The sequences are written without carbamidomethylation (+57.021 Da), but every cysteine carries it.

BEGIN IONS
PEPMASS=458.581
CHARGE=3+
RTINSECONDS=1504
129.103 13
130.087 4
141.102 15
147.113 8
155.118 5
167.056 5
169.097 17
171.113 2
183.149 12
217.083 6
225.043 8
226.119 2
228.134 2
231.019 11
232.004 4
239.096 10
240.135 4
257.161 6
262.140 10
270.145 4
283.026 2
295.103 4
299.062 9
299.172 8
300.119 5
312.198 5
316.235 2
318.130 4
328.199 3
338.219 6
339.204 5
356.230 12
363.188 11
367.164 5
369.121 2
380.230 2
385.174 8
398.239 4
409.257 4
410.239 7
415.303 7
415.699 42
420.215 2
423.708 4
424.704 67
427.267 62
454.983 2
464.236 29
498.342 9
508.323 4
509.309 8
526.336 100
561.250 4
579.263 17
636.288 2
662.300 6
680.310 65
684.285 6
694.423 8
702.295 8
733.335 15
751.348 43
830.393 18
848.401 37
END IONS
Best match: KQVAVPATDTTDK
Conf.: 0.99
Mods: none; Calculated mass: 1372.7198 Da; Intensity explained: 86%; Cleavages seen: 11 of 12; Protein: Leucine-rich repeat-containing protein 4 (LRRC4, Q9HBW1); Taxon: Homo sapiens; Observed mass: 1372.721 Da; Stretches of unproven order: K1-Q2
Matched peaks: 129.103 [y1-H2O+], 130.087 [y1-NH3+], 141.102 [internal-PA-CO], 147.113 [y1+], 169.097 [internal-PA], 171.113 [internal-VA], 217.083 [internal-TD], 228.134 [internal-QV], 240.135 [b2-NH3+], 257.161 [b2+], 262.140 [y2+], 270.145 [internal-PAT], 299.172 [internal-QVA], 300.119 [internal-TDT-H2O], 312.198 [b6++], 318.130 [internal-TDT], 338.219 [b3-H2O+], 339.204 [b3-NH3+], 356.230 [b3+], 363.188 [y3+], 385.174 [internal-PATD], 398.239 [b8++], 409.257 [b4-H2O+], 410.239 [b4-NH3+], 415.699 [y8-H2O++], 424.704 [y8++], 427.267 [b4+], 464.236 [y4+], 498.342 [a5+], 508.323 [b5-H2O+], 509.309 [b5-NH3+], 526.336 [b5+], 561.250 [y5-H2O+], 579.263 [y5+], 662.300 [y6-H2O+], 680.310 [y6+], 694.423 [b7+], 733.335 [y7-H2O+], 751.348 [y7+], 830.393 [y8-H2O+], 848.401 [y8+]

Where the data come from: The analysed material came from Homo sapiens. Ion dissociation was performed by HCD.